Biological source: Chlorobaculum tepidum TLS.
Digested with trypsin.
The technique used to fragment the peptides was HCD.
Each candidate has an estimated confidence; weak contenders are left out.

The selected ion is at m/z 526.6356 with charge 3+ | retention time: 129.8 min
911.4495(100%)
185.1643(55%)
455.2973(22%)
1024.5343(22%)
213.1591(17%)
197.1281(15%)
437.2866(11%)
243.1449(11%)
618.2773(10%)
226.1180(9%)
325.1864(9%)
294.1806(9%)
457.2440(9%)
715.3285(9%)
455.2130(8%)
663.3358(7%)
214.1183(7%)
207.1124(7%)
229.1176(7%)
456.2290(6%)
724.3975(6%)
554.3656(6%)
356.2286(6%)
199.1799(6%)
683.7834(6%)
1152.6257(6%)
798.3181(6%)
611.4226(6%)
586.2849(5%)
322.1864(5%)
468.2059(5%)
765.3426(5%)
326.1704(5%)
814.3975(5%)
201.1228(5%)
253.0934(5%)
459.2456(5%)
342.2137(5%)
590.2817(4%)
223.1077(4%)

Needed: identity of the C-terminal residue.
Lysine (K).

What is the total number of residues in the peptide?
13 residues.

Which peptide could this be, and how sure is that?
IVVNKLPVEEYFK
Confidence: very high, 99%
Lower-ranked matches: none

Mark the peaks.
185.1643: a2 | 197.1281: PV internal | 201.1228: VE-CO internal | 213.1591: b2 | 214.1183: VN internal | 229.1176: VE internal | 243.1449: NK internal | 294.1806: y2 | 326.1704: PVE internal | 342.2137: VNK internal | 356.2286: NKL internal | 455.2130: PVEE internal | 455.2973: VNKL internal | 456.2290: y7^2 | 457.2440: y3 | 554.3656: b5 | 586.2849: y4 | 618.2773: PVEEY internal | 715.3285: y5 | 724.3975: y12-NH3^2 | 765.3426: PVEEYF internal | 814.3975: y6 | 911.4495: y7 | 1024.5343: y8 | 1152.6257: y9